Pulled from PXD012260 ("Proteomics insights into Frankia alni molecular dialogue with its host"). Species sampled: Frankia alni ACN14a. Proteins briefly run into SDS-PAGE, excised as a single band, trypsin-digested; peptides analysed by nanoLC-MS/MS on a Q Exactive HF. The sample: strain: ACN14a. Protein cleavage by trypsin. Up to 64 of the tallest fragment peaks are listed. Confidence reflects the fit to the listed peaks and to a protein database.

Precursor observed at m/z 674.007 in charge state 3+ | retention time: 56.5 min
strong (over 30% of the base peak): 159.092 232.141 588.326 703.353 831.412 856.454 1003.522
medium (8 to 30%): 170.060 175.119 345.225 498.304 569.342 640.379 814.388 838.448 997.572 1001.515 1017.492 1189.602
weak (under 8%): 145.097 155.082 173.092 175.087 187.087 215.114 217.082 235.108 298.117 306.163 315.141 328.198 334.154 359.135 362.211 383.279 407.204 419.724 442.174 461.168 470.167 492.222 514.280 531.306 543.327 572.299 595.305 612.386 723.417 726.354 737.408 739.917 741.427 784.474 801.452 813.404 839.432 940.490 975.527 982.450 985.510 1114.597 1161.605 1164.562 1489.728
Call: RILDAATDFWQDGWIGR, 0.99
Modifications: none | Theoretical neutral mass: 2018.9963 Da | Intensity explained: 86% | Backbone bonds with an ion: 14 of 16 | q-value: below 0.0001 | Species: Frankia alni | Measured neutral mass: 2018.999 Da | Residues whose order the peaks leave open: R1-L3
Assigned peaks: y1 (175.119), y2 (232.141), y3 (345.225), y4 (531.306), y5 (588.326), y6 (703.353), y7 (831.412), y8 (1017.492), y9 (1164.562), b3 (383.279), b4 (498.304), b5 (569.342), b6 (640.379), b7 (741.427), b8 (856.454), b9 (1003.522), b10 (1189.602), b10++ (595.305), y2-NH3 (215.114), y3-NH3 (328.198), y4-NH3 (514.280), y7-H2O (813.404), y7-NH3 (814.388), y7-H2O++ (407.204), b7-H2O (723.417), b7-H2O++ (362.211), b8-H2O (838.448), b8-NH3 (839.432), b8-H2O++ (419.724), b9-H2O (985.510), a6 (612.386), a9 (975.527), a10 (1161.605), int(AT-CO) (145.097), int(AT-H2O) (155.082), int(AT) (173.092), int(TD) (217.082), int(FW-CO) (306.163), int(FW) (334.154), int(DGW) (359.135), imm W (159.092)